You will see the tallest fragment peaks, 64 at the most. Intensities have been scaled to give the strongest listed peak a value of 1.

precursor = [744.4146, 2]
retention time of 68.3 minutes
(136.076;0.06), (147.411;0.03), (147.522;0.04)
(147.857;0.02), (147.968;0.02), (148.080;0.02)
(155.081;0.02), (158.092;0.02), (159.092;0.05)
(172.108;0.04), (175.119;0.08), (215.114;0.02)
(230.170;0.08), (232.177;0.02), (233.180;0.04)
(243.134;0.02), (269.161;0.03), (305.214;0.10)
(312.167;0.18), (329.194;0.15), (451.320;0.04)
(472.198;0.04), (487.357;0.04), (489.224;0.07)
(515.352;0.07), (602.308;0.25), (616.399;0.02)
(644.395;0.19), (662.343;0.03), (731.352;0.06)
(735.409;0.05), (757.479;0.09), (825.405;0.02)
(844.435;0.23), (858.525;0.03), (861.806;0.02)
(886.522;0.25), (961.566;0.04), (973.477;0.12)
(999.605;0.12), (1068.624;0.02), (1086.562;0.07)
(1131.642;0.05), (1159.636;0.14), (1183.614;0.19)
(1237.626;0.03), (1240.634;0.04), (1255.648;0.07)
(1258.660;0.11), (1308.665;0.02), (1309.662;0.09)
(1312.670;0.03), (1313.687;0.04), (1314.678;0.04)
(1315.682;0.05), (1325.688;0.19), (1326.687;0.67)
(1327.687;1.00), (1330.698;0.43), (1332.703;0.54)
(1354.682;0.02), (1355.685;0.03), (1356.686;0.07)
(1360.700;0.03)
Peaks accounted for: 175.12 = y1 | 329.19 = y3 | 489.22 = y4 | 602.31 = y5 | 731.35 = y6 | 844.44 = y7 | 973.48 = y8 | 1086.56 = y9 | 515.35 = b2 | 644.40 = b3 | 757.48 = b4 | 886.52 = b5 | 999.61 = b6 | 1159.64 = b7 | 158.09 = y1-NH3 | 215.11 = y2-NH3 | 312.17 = y3-NH3 | 472.20 = y4-NH3 | 487.36 = a2 | 616.40 = a3 | 858.53 = a5 | 1131.64 = a7 | 735.41 = parent-H2O++ | 305.21 = tag ion
Ranked matches:
#1 (+304.21)-PLELELC(+57.02)PGR | 0.99
Chemical formula: C59[13C]7H111N15[15N]2O19S
Share of listed intensity explained: 36%
Cleavages seen: 8 of 9
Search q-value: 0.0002
Taxon: Mus musculus
Precursor neutral mass: 1486.815 Da
Residues whose order the peaks leave open: P8-G9

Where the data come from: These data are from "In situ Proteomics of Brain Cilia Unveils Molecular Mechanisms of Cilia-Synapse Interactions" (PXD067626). This one is from Mus musculus. Conditions of this sample: extract: streptavidin-enriched biotinylated proteins; fraction: fraction 5. Proteolytic enzyme: trypsin. Ions fragmented via HCD.